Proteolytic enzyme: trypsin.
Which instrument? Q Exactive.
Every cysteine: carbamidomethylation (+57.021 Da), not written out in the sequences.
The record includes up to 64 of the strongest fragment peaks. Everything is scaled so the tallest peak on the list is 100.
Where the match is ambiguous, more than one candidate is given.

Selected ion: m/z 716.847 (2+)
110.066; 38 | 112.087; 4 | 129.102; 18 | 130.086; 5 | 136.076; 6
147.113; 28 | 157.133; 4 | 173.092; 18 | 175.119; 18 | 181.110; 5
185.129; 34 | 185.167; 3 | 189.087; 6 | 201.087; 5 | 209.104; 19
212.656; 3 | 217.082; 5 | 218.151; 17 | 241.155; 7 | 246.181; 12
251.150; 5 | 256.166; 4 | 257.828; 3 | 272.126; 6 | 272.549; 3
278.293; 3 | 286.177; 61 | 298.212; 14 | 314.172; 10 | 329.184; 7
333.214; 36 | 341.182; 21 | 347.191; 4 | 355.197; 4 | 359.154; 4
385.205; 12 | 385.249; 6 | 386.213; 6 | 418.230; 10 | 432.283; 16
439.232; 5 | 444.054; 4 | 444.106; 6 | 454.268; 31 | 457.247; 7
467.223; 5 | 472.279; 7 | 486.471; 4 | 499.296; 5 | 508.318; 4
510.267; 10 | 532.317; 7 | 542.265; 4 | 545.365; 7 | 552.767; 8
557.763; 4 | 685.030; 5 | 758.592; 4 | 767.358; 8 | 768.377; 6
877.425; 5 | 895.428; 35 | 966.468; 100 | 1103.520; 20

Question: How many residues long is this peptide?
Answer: 12 residues.

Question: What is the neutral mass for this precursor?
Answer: Take the m/z, subtract 1.00728, multiply what remains by 2, and you get 1431.679 Da.

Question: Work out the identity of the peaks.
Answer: 112.087 is immonium R-NH3, 136.076 is immonium Y, 175.119 is y1, 189.087 is a2, 217.082 is b2, 359.154 is int QET, 439.232 is a4, 467.223 is b4, 510.267 is y4, 767.358 is y6, 877.425 is y7-H2O, 895.428 is y7, 966.468 is y8, 1103.520 is y9

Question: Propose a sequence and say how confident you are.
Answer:
1. DTLHAQQETAYR, 99%

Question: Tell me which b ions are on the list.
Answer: b2 and b4.

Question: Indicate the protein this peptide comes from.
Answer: Flavin-dependent thymidylate synthase (thyX, A0AA87NT72, Treponema medium), residues 146 to 157.